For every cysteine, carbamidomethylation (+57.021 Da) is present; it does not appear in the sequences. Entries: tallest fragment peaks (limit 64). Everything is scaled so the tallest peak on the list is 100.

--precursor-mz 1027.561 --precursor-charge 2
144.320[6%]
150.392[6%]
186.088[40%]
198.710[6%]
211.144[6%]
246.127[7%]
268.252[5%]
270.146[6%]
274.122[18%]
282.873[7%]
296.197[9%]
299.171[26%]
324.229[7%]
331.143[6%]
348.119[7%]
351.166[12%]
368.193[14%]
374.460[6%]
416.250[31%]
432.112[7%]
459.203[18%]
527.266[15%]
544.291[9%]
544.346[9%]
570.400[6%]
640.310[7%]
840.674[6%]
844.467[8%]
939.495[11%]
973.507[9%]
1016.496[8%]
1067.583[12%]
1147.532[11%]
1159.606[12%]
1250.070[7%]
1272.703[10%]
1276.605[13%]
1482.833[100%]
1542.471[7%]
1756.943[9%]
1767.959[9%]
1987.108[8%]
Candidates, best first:
1. GQICLPIISVENWKPATK - confident
Mods: only the fixed ones; Chemical formula: C93H152N24O26S; Calculated monoisotopic mass: 2053.1030 Da; Matched intensity: 57%; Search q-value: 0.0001; Protein's organism: Sparus aurata; Residues the ladder does not order: G1-Q2, P6-I7, S9-V10, N12-W13, P15-K18
Peak annotations: y13 at 1482.833, b2 at 186.088, y4 at 416.250, b3 at 299.171, b4 at 459.203, int IC at 274.122, y10 at 1159.606, y11 at 1272.703, y8 at 973.507, y5 at 544.346, y7 at 844.467, int IC-CO at 246.127, int LPI at 324.229, int LP at 211.144, int PAT at 270.146

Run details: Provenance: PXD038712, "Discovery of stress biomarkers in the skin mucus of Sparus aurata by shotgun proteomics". The sample material stems from Sparus aurata. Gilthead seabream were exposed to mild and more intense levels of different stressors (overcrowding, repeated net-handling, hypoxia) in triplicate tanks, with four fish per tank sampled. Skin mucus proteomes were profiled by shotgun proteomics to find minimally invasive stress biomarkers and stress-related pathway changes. Digestion enzyme: trypsin. Instrument: Q Exactive.